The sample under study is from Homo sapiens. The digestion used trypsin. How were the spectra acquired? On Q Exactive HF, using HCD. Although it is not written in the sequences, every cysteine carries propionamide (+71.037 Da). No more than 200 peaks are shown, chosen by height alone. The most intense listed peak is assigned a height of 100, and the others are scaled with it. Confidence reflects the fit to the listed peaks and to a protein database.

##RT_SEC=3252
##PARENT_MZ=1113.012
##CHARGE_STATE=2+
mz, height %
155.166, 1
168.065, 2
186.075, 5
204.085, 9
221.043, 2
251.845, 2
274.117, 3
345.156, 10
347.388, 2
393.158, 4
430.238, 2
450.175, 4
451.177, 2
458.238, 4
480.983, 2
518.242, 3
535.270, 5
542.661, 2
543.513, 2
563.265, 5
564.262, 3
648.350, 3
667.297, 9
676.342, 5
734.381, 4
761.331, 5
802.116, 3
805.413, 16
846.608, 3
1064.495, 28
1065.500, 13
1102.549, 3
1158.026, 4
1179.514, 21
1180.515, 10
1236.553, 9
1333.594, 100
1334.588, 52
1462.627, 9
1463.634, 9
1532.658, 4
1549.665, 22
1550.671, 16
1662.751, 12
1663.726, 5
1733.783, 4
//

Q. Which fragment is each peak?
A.
- y8, 734.38
- y9 +A, 805.41
- y12 +GSD, 1064.50
- y13 +N[Deamidated], 1179.51
- y14 +G, 1236.55
- y15 +P, 1333.59
- y15²⁺, 667.30
- y16 +E, 1462.63
- y17 +S, 1549.67
- y18 +L, 1662.75
- y19 +A, 1733.78
- b3 +IGC, 345.16
- b5 +FA, 563.27
- b6 +L, 676.34
- y4-H2O, 430.24
- y17-NH3, 1532.66
- a5, 535.27
- a6, 648.35
- internal-CFA, 393.16
- y12 M+1, 1065.50
- y13 M+1, 1180.52
- y15 M+1, 1334.59
- y16 M+1, 1463.63
- y17 M+1, 1550.67

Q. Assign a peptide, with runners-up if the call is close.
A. IGCFALSEPGN[Deamidated]GSDAGAASTTAR [99%]

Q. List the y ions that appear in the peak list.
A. y8, y9, y12, y13, y14, y15, y16, y17, y18 and y19.

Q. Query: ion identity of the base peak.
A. m/z 1333.594 represents y15, namely the last 15 residues (PGNGSDAGAASTTAR), charge 1+.